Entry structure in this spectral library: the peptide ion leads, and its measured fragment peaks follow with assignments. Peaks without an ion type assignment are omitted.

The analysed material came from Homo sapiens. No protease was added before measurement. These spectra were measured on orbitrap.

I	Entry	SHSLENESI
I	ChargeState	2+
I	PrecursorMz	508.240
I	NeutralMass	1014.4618
Product m/z       Abund  annotation
     84.045       0.253  imm. E-H2O
     86.097       1.000    imm. L/I
     87.056       0.080      imm. N
    102.056       0.257      imm. E
    110.072       0.275      imm. H
    132.102       0.381         y1+
    189.087       0.180  int(ES-CO)
    199.072       0.073 int(ES-H2O)
    201.125       0.124     y2-H2O+
    217.082       0.082     int(ES)
    219.135       0.261         y2+
    225.099       0.173         b2+
    244.093       0.064     int(EN)
    312.132       0.086         b3+
    407.204       0.043     b4-H2O+
    554.260       0.143         b5+
    668.297       0.174         b6+
    797.338       0.169         b7+
    866.363       0.043     b8-H2O+
END
Certainty: 0.99

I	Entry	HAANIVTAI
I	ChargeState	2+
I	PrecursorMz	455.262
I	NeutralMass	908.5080
Product m/z       Abund  annotation
     72.082       0.764      imm. V
     74.061       0.119      imm. T
     86.097       0.792    imm. L/I
    110.072       0.146      imm. H
    132.102       0.385         y1+
    145.098       0.141  int(TA-CO)
    173.092       0.286     int(TA)
    183.113       0.155 int(VT-H2O)
    201.124       0.100     int(VT)
    203.140       0.231         y2+
    209.103       0.194         b2+
    304.185       0.030         y3+
    345.190       0.092    b7-H2O++
    394.183       0.302         b4+
    479.274       0.148         a5+
    490.244       0.033     b5-NH3+
    507.268       1.000         b5+
    578.339       0.037         a6+
    606.335       0.171         b6+
    689.375       0.245     b7-H2O+
    707.380       0.044         b7+
END
Certainty: 0.99

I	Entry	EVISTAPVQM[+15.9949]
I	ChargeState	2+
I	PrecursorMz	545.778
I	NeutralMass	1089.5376
Product m/z       Abund  annotation
     84.045       0.145  imm. E-H2O
     86.097       1.000    imm. L/I
    101.072       0.134      imm. Q
    102.055       0.106         a1+
    166.053       0.711         y1+
    169.134       0.103  int(PV-CO)
    197.129       0.131     int(PV)
    201.124       0.735         a2+
    229.119       0.499         b2+
    276.102       0.354     y2-H2O+
    277.085       0.460     y2-NH3+
    294.113       0.344         y2+
    324.191       0.115     b3-H2O+
    342.202       0.075         b3+
    426.234       0.058   y4-CH4SO+
    473.208       0.163     y4-NH3+
    490.233       0.842         y4+
    561.270       0.133         y5+
END
Certainty: 0.99